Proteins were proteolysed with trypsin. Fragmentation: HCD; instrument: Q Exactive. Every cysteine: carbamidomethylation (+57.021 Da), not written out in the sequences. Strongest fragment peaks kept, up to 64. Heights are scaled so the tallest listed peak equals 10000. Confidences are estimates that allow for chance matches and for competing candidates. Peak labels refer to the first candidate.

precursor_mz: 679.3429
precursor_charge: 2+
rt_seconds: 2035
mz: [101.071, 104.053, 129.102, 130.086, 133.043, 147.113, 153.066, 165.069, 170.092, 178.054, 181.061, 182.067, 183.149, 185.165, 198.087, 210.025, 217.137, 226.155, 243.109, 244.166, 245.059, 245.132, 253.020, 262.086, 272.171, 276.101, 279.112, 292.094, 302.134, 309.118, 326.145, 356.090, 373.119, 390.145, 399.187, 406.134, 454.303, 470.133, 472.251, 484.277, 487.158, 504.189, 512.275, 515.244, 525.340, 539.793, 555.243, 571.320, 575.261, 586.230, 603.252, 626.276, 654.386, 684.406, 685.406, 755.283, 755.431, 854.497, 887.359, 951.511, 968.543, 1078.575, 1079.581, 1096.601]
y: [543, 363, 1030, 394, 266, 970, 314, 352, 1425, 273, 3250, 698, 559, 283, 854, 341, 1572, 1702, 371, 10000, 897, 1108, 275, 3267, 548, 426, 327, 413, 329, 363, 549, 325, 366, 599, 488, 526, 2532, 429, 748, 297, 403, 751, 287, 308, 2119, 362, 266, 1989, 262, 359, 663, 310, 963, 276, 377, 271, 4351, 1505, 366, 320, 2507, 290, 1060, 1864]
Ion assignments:
  147.113 y(1)
  244.166 y(2)
  454.303 y(4)
  525.340 y(5)
  654.386 y(6)
  755.431 y(7)
  854.497 y(8)
  968.543 y(9)
  1096.601 y(10)
  262.086 b(2)
  390.145 b(3)
  504.189 b(4)
  603.252 b(5)
  129.102 y(1)-H2O
  130.086 y(1)-NH3
  226.155 y(2)-H2O
  951.511 y(9)-NH3
  1079.581 y(10)-NH3
  539.793 y(10)-H2O 2+
  198.087 b(2)-CH4SO
  245.059 b(2)-NH3
  326.145 b(3)-CH4SO
  373.119 b(3)-NH3
  487.158 b(4)-NH3
  586.230 b(5)-NH3
  887.359 b(8)-NH3
  575.261 a(5)
  243.109 int. QN
  276.101 int. M[Oxidation]Q
  302.134 int. TEA
  399.187 int. TEAP
  101.071 Q immonium
  104.053 M immonium
Call: NM[Oxidation]QNVTEAPIPK, probability 99%
Modifications: oxidation on M2 | Formula: C57H96N16O20S | Calculated monoisotopic mass: 1356.6708 Da | Precursor error: +0.4 ppm | Cleavages seen: 9 of 11 | Neutral mass: 1356.671 Da